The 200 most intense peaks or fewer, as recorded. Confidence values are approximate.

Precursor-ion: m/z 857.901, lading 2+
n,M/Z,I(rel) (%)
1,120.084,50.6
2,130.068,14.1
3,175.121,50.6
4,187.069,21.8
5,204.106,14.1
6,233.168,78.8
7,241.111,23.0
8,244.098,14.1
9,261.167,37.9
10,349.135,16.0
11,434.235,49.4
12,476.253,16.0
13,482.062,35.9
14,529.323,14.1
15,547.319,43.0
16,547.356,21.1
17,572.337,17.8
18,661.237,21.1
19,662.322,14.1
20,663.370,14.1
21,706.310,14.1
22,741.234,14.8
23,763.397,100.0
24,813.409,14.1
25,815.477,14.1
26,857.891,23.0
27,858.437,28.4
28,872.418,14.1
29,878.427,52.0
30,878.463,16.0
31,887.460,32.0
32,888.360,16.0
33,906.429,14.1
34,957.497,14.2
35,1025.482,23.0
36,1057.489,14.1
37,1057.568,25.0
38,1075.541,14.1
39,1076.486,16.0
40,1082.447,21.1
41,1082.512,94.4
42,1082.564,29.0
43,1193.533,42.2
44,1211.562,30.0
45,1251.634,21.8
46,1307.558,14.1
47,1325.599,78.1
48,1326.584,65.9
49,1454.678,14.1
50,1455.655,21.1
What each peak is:
y1 +R	175.121
y4 +TGT	434.235
y5 +I	547.319
y7 +TD	763.397
y8 +D	878.427
y9 +F	1025.482
y10 +G	1082.512
y11 +E	1211.562
y13 +GG	1325.599
y14 +E	1454.678
b2 +FL	261.167
y5-H2O	529.323
y11-H2O	1193.533
y13-H2O	1307.558
a1	120.084
a2	233.168
prec²⁺	857.891
int EG	187.069
int EGG	244.098
y13 isotope	1326.584
Candidates, best first: {"FLEGGEGFDTDITGTR": "99%"}
PTMs: none
Elemental formula: C74H111N19O28
Calculated monoisotopic mass: 1713.7846 Da
Backbone bonds with an ion: 10 of 15
Measured neutral mass: 1713.787 Da
Order taken from the database: F1-L2, T10-D11, T13-T15

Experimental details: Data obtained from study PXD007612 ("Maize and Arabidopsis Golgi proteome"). Species in the dataset: Arabidopsis thaliana and Zea mays. Peptides were generated by digestion with trypsin. Source instrument: TripleTOF 5600.